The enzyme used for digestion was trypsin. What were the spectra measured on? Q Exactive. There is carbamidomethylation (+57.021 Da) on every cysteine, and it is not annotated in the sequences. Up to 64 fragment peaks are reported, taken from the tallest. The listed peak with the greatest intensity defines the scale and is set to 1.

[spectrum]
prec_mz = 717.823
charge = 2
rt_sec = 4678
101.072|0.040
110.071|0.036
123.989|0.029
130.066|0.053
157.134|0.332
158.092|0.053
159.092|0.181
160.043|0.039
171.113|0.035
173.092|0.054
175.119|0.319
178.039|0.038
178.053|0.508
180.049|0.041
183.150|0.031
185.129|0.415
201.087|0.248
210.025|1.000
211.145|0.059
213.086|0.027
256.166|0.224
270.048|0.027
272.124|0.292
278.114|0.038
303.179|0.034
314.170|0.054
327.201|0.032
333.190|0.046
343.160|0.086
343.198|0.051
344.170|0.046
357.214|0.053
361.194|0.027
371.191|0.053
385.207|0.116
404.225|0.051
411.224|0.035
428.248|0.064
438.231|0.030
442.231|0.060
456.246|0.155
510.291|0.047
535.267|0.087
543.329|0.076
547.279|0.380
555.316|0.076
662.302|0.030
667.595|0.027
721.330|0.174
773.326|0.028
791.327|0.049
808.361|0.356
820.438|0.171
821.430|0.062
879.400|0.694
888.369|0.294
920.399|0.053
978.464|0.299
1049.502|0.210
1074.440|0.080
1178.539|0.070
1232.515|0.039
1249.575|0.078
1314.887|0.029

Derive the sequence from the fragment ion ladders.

The 2+ precursor ion, m/z 717.823, has neutral mass 1433.631 Da.

Stepping through the y ions from the C-terminus, beginning from water plus a proton (19.018):
y1 175.119: +156.101 = R
y2 361.194: +186.075 = W
y3 547.279: +186.085 = W
y4 662.302: +115.023 = D
y6 920.399: +258.097 = maybe E + E
Last y ion to whole peptide (MH+): 514.24 = a stretch that the mass alone does not identify

The b ions, taken from the N-terminus, build up from a proton (1.007):
b? 888.369: +887.362 = a stretch that the mass alone does not identify
b? 1074.440: +186.071 = W
Taking water and the last b ion from MH+ leaves 342.19 = a mass that would fit R + W

Putting the steps together: [gap 514.24][gap 258.097]DWWR. This is not a full sequence.

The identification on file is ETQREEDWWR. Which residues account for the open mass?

ETQR accounts for the 514.24 gap (calc. 514.250).
EE accounts for the 258.097 gap (calc. 258.085).
Total: 1433.632 Da calculated, 1433.631 Da from the precursor.

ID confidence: 99%
Peak labels: 175.119 y1 | 361.194 y2 | 547.279 y3 | 662.302 y4 | 920.399 y6 | 888.369 b7 | 1074.440 b8 | 158.092 y1-NH3 | 344.170 y2-NH3 | 773.326 y5-H2O | 213.086 b2-H2O | 101.072 imm Q | 159.092 imm W
Likely also present: ALAEAVASGEMTQR (2+), giving 185.129 b2 | 256.166 b3 | 303.179 y2 | 385.207 b4 | 404.225 y3 | 456.246 b5 | 535.267 y4 | 555.316 b6 | 721.330 y6 | 808.361 y7 | 879.400 y8 | 978.464 y9 | 1049.502 y10 | 1178.539 y11